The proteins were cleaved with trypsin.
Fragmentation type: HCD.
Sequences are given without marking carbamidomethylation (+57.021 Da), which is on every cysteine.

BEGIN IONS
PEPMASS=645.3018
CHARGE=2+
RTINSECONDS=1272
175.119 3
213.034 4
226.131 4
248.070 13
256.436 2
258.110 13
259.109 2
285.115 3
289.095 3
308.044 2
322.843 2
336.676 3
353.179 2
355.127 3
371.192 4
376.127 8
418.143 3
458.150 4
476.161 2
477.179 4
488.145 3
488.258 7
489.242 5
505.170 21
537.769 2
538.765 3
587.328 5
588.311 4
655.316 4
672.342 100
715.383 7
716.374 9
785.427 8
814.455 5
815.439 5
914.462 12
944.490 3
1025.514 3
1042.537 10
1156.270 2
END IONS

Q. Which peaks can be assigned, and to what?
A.
175.119 y1
672.342 y6
336.676 y6²⁺
785.427 y7
914.462 y8
1042.537 y9
248.070 b2
376.127 b3
505.170 b4
655.316 y6-NH3
1025.514 y9-NH3
488.145 b4-NH3
477.179 a4
258.110 int(QE)
289.095 int(CQ)
353.179 int(QEI-H2O)
371.192 int(QEI)

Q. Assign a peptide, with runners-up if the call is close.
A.
- SCQEIPGQQSR 0.99

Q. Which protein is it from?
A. Properdin (CFP, P27918), residues 336 to 346.

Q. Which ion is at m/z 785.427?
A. That's y7 at m/z 785.427, in other words the last 7 residues (IPGQQSR), charge 1+.

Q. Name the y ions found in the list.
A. y1, y6, y7, y8 and y9.